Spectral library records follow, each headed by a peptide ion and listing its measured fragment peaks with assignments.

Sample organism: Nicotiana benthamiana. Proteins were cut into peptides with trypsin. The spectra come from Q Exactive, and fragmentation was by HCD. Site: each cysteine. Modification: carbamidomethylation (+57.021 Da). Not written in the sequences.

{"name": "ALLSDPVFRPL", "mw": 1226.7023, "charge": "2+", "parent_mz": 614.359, "peak_mz": [728.44, 185.13, 930.50, 157.13, 1043.58, 175.12, 843.48, 364.73, 201.12, 298.21, 273.12, 386.20, 159.09, 298.14, 384.15, 228.13, 200.14, 646.37, 389.13, 213.09, 392.20, 957.52, 609.30, 500.29, 262.15, 532.32, 497.24, 402.25, 197.13, 185.16, 515.25, 895.47, 155.08, 485.28, 235.12, 630.35, 631.39, 169.13, 596.31, 229.15, 248.09, 173.13, 199.18, 722.38, 204.13, 285.12, 528.29, 316.15, 385.25, 202.08, 402.16, 517.27, 183.11, 213.16, 242.15, 227.17, 371.12, 527.79, 368.19, 721.88, 587.30, 569.31, 815.44, 313.11], "rel": [100.0, 43.0, 36.8, 34.6, 15.4, 12.5, 12.0, 11.2, 10.9, 9.6, 9.3, 9.0, 8.6, 8.3, 8.0, 7.9, 7.8, 7.7, 7.3, 7.2, 7.1, 7.1, 7.0, 7.0, 7.0, 6.8, 6.4, 6.3, 6.2, 6.2, 6.1, 6.1, 6.0, 5.7, 5.7, 5.7, 5.7, 5.6, 5.6, 5.5, 5.5, 5.4, 5.4, 5.3, 5.2, 5.1, 5.0, 4.9, 4.9, 4.7, 4.7, 4.6, 4.5, 4.4, 4.3, 4.3, 4.2, 4.1, 4.1, 4.0, 3.9, 3.9, 3.9, 3.9], "ann": ["y6", "b2", "y8", "a2", "y9", "", "", "y6++", "internal LS", "b3", "", "", "", "internal LSD-H2O", "", "", "", "", "", "internal DP", "", "", "", "b9++", "", "y4", "", "", "internal PV", "", "", "", "", "", "", "", "y5", "internal PV-CO", "", "y2", "", "internal LS-CO", "internal LL-CO", "", "", "", "", "internal LSD", "y3", "", "", "", "internal LS-H2O", "", "", "internal LL", "", "", "", "", "", "", "", ""]}
ID confidence: high